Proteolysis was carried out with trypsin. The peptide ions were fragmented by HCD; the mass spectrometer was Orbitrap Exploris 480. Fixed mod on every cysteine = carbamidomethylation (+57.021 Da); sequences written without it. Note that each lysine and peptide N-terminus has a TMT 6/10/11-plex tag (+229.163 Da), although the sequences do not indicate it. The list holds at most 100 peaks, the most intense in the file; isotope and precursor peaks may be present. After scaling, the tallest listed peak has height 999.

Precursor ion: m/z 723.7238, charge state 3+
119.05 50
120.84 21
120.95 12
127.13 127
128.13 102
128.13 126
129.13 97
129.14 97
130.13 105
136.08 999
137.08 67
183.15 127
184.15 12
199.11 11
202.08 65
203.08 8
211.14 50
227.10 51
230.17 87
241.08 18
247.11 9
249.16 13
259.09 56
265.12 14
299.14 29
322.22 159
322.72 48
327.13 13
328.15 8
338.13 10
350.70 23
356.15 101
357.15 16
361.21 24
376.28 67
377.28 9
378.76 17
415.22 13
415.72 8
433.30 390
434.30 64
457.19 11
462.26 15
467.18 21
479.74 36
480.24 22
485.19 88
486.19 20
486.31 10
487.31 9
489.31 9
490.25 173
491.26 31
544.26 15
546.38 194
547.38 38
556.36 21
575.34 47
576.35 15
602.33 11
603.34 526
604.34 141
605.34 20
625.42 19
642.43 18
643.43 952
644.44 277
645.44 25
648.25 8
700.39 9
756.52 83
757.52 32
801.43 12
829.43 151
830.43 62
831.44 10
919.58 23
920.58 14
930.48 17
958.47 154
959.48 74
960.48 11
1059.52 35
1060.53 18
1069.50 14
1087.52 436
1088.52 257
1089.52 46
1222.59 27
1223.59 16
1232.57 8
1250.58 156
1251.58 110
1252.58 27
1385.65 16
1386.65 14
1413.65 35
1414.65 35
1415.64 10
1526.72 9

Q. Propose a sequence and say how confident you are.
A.
#1 MEIPEEEYYLPIGK (almost certain, 99%)

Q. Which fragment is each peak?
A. reporter (127.13); reporter (128.13); reporter (128.13); reporter (129.13); reporter (129.14); reporter (130.13); imm(Y) (136.08); imm(Y) isotope (137.08); int IP-CO (183.15); int IP-CO isotope (184.15); int PE-CO (199.11); int IP (211.14); int PE (227.10); cleaved tag (230.17); int EE-H2O (241.08); int EE (259.09); int YY-CO (299.14); y4++ (322.22); y4++ isotope (322.72); int YY (327.13); int PEE-H2O (338.13); int PEE (356.15); int PEE isotope (357.15); b1+ (361.21); y1+ (376.28); y1+ isotope (377.28); y5++ (378.76); y2+ (433.30); y2+ isotope (434.30); a2+ (462.26); int PEEE (485.19); int PEEE isotope (486.19); b2+ (490.25); b2+ isotope (491.26); y3+ (546.38); y3+ isotope (547.38); a3+ (575.34); a3+ isotope (576.35); b3+ (603.34); b3+ isotope (604.34); b3+ 2nd isotope (605.34); y4-H2O+ (625.42); y4+ (643.43); y4+ isotope (644.44); y4+ 2nd isotope (645.44); int PEEEY (648.25); b4+ (700.39); y5+ (756.52); y5+ isotope (757.52); a5+ (801.43); b5+ (829.43); b5+ isotope (830.43); b5+ 2nd isotope (831.44); y6+ (919.58); y6+ isotope (920.58); a6+ (930.48); b6+ (958.47); b6+ isotope (959.48); b6+ 2nd isotope (960.48); a7+ (1059.52); a7+ isotope (1060.53); b7-H2O+ (1069.50); b7+ (1087.52); b7+ isotope (1088.52); b7+ 2nd isotope (1089.52); a8+ (1222.59); a8+ isotope (1223.59); b8-H2O+ (1232.57); b8+ (1250.58); b8+ isotope (1251.58); b8+ 2nd isotope (1252.58); a9+ (1385.65); a9+ isotope (1386.65); b9+ (1413.65); b9+ isotope (1414.65); b9+ 2nd isotope (1415.64); b10+ (1526.72)

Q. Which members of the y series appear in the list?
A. y1, y2, y3, y4, y5 and y6.